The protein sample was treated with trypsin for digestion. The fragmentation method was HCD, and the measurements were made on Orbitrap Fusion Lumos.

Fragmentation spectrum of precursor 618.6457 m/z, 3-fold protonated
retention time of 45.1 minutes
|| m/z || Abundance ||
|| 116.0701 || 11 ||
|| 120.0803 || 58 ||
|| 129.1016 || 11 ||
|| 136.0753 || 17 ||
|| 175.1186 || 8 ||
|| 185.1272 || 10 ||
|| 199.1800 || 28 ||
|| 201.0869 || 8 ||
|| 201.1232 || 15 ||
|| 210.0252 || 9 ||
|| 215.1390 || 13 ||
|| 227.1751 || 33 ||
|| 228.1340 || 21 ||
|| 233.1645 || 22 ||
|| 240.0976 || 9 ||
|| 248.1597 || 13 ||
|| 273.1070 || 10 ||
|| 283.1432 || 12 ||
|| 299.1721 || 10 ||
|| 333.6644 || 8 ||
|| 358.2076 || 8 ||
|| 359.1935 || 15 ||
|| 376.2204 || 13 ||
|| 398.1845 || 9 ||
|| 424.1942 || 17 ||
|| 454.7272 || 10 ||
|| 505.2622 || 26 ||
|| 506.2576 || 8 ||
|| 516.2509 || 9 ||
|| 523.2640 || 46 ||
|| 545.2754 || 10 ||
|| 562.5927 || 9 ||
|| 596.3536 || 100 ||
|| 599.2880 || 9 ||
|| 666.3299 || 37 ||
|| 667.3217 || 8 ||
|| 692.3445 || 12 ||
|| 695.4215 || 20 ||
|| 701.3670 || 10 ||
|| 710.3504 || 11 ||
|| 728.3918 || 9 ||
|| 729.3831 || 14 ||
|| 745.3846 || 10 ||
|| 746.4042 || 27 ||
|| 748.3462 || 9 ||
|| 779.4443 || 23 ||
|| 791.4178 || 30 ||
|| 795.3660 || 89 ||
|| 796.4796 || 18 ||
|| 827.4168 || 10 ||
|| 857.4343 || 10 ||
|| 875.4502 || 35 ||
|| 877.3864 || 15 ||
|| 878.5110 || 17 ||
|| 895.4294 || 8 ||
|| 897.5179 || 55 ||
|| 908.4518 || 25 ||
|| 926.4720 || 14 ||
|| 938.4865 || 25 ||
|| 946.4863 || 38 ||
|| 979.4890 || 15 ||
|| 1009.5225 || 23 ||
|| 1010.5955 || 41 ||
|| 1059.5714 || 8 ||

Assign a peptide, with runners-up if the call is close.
{"HSQAVE(me)ELAEQLEQTK": "90%"}

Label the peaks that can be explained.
{"248.1597": "y2", "376.2204": "y3", "505.2622": "y4", "746.4042": "y6", "875.4502": "y7", "946.4863": "y8", "1059.5714": "y9", "424.1942": "b4", "523.2640": "b5", "666.3299": "b6", "333.6644": "b6++", "795.3660": "b7", "398.1845": "b7++", "908.4518": "b8", "454.7272": "b8++", "979.4890": "b9", "129.1016": "y1-H2O", "116.0701": "y2-NH3++", "358.2076": "y3-H2O", "359.1935": "y3-NH3", "728.3918": "y6-H2O", "729.3831": "y6-NH3", "857.4343": "y7-H2O", "299.1721": "internal QAV"}

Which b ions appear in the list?
b4, b5, b6, b7, b8 and b9.

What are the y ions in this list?
y2, y3, y4, y6, y7, y8 and y9.